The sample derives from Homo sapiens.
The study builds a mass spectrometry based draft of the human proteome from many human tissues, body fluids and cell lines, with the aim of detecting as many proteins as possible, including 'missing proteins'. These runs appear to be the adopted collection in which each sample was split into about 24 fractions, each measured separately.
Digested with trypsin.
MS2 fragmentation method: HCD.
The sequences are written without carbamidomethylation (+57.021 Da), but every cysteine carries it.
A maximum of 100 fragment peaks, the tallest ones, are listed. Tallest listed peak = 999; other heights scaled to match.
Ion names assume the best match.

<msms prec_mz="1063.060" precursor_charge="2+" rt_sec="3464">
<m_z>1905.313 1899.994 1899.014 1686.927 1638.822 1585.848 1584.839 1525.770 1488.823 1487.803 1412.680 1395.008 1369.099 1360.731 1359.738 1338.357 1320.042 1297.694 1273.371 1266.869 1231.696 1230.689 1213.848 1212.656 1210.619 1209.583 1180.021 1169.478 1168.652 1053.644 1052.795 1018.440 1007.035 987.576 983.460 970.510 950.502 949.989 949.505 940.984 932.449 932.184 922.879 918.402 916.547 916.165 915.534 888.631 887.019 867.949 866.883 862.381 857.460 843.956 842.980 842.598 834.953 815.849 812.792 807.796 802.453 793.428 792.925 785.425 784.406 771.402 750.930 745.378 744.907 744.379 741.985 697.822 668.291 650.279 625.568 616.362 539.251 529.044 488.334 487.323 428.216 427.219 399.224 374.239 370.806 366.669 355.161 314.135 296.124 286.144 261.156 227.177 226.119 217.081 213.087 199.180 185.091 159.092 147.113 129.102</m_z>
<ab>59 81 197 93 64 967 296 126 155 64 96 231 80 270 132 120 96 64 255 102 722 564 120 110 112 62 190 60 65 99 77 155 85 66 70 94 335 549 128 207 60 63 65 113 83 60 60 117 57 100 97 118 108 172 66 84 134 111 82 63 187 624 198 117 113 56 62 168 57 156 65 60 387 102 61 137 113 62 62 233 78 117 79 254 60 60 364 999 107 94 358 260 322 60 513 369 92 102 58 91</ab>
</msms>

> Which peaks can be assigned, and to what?
- 147.113: y1
- 261.156: y2
- 374.239: y3
- 487.323: y4
- 616.362: y5
- 802.453: y6
- 915.534: y7
- 1230.689: y10
- 1359.738: y11
- 744.907: y12^2
- 1585.848: y13
- 793.428: y13^2
- 843.956: y14^2
- 949.989: y16^2
- 227.177: b2
- 1210.619: b11
- 1638.822: b14
- 129.102: y1-H2O
- 785.425: y6-NH3
- 1212.656: y10-H2O
- 784.406: y13-H2O^2
- 834.953: y14-H2O^2
- 940.984: y16-H2O^2
- 199.180: a2
- 296.124: internal PDT-H2O
- 314.135: internal PDT
- 427.219: internal LPDT
- 744.379: internal PFALWE
- 159.092: imm. W
- 1231.696: y10 isotope

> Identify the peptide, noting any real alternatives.
ILPDTPQ(+0.98)EPFALWEILNK
Estimated confidence: very high

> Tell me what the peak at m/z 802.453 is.
The ion y6 gives the peak at m/z 802.453; it corresponds to the last 6 residues (WEILNK), charge 1+.

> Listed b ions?
b2, b11 and b14.

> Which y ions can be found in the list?
y1, y2, y3, y4, y5, y6, y7, y10, y11, y12, y13, y14 and y16.